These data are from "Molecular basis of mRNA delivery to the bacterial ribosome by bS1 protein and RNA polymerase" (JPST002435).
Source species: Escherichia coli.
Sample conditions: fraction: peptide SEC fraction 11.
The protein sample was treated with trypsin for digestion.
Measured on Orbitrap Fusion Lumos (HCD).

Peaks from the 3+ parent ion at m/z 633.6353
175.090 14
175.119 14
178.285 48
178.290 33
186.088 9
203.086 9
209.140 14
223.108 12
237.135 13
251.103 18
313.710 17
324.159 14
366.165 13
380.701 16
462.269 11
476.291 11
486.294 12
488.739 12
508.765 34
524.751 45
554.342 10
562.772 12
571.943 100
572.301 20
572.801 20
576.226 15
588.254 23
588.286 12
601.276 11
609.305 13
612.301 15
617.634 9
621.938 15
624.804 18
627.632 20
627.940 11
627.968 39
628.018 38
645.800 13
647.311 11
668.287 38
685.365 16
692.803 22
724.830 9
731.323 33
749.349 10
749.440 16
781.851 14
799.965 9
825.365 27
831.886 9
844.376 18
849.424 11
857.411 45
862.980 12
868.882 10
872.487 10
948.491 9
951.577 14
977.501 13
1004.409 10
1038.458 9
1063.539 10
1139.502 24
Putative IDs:
1. HVIC[Carbamidomethyl]HLTDENASISM[Oxidation]R: 0.85
Elemental formula: C77H127N25O27S2
Calculated mass: 1897.8775 Da
Mass error: +3.5 ppm
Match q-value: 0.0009
Source protein: DNA-directed RNA polymerase subunit alpha (rpoA, P0A7Z6)
Position in protein: 128-143
Taxon: Escherichia coli
Termini: one end was not made by the enzyme
Residues whose order the peaks leave open: H1-V2, I3-H5, E9-A11, S12-M15
Interpreted peaks: 175.119: y1; 209.140: a2; 237.135: b2; 324.159: b5++; 380.701: b6++; 488.739: b8++; 601.276: b10-H2O++; 609.305: y5; 612.301: parent-CH4SO+++; 627.632: parent-H2O+++; 627.968: parent-H2O+++ isotope; 645.800: b11++; 647.311: b5; 831.886: y14++; 1038.458: y9; 1139.502: y10